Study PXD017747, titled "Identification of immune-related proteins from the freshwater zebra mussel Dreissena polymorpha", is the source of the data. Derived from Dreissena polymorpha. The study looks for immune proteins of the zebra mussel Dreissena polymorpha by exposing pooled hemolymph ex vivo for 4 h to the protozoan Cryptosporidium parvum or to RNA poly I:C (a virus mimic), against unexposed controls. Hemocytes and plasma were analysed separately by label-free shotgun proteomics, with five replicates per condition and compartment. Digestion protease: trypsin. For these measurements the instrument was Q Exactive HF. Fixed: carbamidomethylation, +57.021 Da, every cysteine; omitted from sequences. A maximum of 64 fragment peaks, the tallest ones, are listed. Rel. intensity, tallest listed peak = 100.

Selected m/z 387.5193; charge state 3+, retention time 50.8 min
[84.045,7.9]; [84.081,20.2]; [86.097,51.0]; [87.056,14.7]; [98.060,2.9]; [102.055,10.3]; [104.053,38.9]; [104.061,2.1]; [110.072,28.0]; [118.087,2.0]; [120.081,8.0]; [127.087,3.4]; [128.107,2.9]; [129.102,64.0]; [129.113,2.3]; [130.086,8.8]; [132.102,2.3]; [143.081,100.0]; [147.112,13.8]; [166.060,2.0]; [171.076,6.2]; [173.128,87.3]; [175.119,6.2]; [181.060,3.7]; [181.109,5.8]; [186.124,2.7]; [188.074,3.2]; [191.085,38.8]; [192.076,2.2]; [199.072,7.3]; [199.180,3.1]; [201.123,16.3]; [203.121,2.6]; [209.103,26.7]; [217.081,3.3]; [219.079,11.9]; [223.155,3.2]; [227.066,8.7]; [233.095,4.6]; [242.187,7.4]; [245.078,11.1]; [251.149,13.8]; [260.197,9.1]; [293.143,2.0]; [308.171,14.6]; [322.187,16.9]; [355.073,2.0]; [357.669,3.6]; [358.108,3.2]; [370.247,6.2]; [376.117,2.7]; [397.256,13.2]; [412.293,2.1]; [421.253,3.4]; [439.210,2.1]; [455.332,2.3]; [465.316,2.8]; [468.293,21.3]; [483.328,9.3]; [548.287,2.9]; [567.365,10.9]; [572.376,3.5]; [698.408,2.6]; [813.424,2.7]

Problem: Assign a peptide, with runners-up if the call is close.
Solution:
- SMEDMVAHLK 0.99

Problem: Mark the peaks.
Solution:
84.045: Imm-E-H2O
84.081: Imm-K-NH3
86.097: Imm-L/I
102.055: Imm-E
104.053: Imm-M
110.072: Imm-H
129.102: y1-H2O
130.086: y1-NH3
147.112: y1
191.085: a2
219.079: b2
242.187: y2-H2O
260.197: y2
308.171: int(VAH)
322.187: int(AHL)
358.108: int(MED-H2O)
376.117: int(MED)
397.256: y3
421.253: int(VAHL)
439.210: int(MVAH)
468.293: y4
567.365: y5
698.408: y6
813.424: y7